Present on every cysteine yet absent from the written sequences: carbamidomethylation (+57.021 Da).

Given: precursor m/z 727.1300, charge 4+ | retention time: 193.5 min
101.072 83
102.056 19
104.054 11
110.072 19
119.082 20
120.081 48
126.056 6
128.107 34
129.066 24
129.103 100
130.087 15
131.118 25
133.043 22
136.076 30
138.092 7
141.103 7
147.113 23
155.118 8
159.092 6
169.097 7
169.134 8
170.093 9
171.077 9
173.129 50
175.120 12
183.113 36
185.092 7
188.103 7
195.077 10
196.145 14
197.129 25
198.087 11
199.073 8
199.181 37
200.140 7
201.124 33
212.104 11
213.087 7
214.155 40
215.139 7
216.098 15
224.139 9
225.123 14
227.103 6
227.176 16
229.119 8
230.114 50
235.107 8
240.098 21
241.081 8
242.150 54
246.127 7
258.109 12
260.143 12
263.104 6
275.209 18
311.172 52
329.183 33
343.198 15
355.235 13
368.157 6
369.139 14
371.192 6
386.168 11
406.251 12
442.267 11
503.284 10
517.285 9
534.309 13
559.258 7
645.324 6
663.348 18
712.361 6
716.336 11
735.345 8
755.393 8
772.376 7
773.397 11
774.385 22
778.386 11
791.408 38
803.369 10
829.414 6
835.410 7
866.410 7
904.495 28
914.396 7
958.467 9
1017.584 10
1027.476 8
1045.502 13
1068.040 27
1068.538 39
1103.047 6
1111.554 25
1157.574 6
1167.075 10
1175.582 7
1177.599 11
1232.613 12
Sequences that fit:
- VTQILQSPAFREDLECLIQEQMKK via the M+1 peak	90%
Intensity explained: 53% | Bond coverage: 15 of 23 | Source protein: Gamma-adducin (ADD3, Q9UEY8) | Species: Homo sapiens | Precursor neutral mass: 2904.491 Da (M+1 peak)
Explained peaks: imm. Q 101.072, imm. E 102.056, imm. M 104.054, imm. F 120.081, y1-H2O+ 129.103, y1-NH3+ 130.087, imm. C(cam) 133.043, y1+ 147.113, a2+ 173.129, b2-H2O+ 183.113, b2+ 201.124, y2+ 275.209, b3-H2O+ 311.172, b3+ 329.183, internal-TQI 343.198, internal-QIL 355.235, internal-QEQ-H2O 368.157, internal-IQE 371.192, internal-QEQ 386.168, y3+ 406.251, b4+ 442.267, y4-NH3+ 517.285, y4+ 534.309, y5+ 663.348, y17+++ 712.361, internal-PAFRED 716.336, y6-H2O+ 773.397, y6-NH3+ 774.385, y6+ 791.408, y7+ 904.495, y8+ 1017.584, y17++ 1068.040, y17++ isotope 1068.538, y18-NH3++ 1103.047, y18++ 1111.554, y19-NH3++ 1167.075, y19++ 1175.582, y9+ 1177.599

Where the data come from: Sample organism: Homo sapiens. Experimental condition: material: peripheral blood mononuclear cells; treatment: inflammatory stimulation plus dexamethasone; extract: nuclear proteins; method: Q Exactive LC-MS/MS. Digestion protease: trypsin. Fragment ions were generated by HCD.